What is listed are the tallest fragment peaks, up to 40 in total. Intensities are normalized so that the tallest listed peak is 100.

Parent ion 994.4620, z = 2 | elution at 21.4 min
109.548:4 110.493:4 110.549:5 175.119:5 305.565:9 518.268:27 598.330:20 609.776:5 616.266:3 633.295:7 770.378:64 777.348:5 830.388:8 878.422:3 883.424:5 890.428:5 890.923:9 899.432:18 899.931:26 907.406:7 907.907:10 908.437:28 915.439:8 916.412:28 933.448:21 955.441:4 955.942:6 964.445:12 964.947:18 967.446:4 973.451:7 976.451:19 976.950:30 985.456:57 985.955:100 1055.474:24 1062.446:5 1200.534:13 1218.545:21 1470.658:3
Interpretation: GDVGIRGDP[+15.9949]GDSGRDSQQR
Conf.: fairly high, 90%
Not ruled out: none close
PTMs: oxidation on P9
Calculated monoisotopic mass: 1986.9104 Da
Error: -0.5 ppm
Intensity explained: 73%
Cleavages seen: 9 of 18
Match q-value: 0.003
Taxon: Mus musculus
Measured neutral mass: 1986.909 Da
Identified fragments:
y_1 175.12
y_4 518.27
y_5 633.30
y_8 933.45
y_11 1218.55
y_11^2 609.78
y_15^2 830.39
y_17^2 908.44
b_6 598.33
b_8 770.38
b_9 883.42
b_11 1055.47
b_15 1470.66
b_18^2 907.41
y_5-17 616.27
y_8-18 915.44
y_11-18 1200.53
y_17-18^2 899.43
y_17-17^2 899.93
precursor-18^2 985.46
precursor-17^2 985.96
b_18^2 13C 907.91

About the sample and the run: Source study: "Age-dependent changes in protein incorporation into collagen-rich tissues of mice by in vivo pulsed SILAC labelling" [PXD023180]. The sample was sourced from Mus musculus. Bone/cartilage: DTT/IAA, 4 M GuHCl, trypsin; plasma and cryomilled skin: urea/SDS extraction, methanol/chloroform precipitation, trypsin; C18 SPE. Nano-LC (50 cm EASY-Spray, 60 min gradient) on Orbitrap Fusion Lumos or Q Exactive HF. Sample details: treatment: pulsed SILAC heavy lysine diet. Proteins were cut into peptides with trypsin. Ions fragmented via HCD.